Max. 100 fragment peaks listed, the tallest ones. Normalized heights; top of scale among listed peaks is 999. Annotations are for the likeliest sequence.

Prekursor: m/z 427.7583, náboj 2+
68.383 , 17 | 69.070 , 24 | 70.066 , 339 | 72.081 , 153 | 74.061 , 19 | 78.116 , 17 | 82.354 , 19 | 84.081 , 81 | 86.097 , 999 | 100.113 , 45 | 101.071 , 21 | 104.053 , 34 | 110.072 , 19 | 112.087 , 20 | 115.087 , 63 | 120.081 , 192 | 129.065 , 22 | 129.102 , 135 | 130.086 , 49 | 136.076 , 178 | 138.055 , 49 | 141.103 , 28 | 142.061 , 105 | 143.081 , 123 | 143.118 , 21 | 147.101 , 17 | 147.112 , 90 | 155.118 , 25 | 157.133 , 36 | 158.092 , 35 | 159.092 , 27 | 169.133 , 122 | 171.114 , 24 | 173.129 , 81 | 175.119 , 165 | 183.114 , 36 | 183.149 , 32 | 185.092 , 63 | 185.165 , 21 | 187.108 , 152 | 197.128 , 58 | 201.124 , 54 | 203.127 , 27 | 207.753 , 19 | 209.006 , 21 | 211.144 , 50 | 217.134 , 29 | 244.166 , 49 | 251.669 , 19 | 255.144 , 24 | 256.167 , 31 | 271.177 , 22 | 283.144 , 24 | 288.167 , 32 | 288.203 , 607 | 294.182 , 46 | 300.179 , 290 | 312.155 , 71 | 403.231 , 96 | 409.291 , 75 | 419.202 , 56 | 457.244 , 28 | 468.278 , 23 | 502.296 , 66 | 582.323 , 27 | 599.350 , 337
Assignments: 175.119: y1; 288.203: y2; 403.231: y3; 502.296: y4; 599.350: y5; 300.179: y5(2+); 143.081: b2; 256.167: b3; 158.092: y1-NH3; 271.177: y2-NH3; 582.323: y5-NH3; 115.087: a2; 169.133: internal PV-CO; 183.149: internal IP-CO; 197.128: internal PV; 211.144: internal IP; 312.155: internal PVD; 70.066: P immonium; 72.081: V immonium; 86.097: L/I immonium; 112.087: R-NH3 immonium
Sequences that fit:
- AAIPVDLR (very strong, 99%)
Formula: C38H67N11O11; Monoisotopic mass: 853.5022 Da; Observed mass: 853.502 Da

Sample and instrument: Organisms in this study: Bos taurus and Mus musculus. Experimental condition: material: retina serial section; section number: 5. enzyme=trypsin. Which instrument and fragmentation? Q Exactive HF and HCD.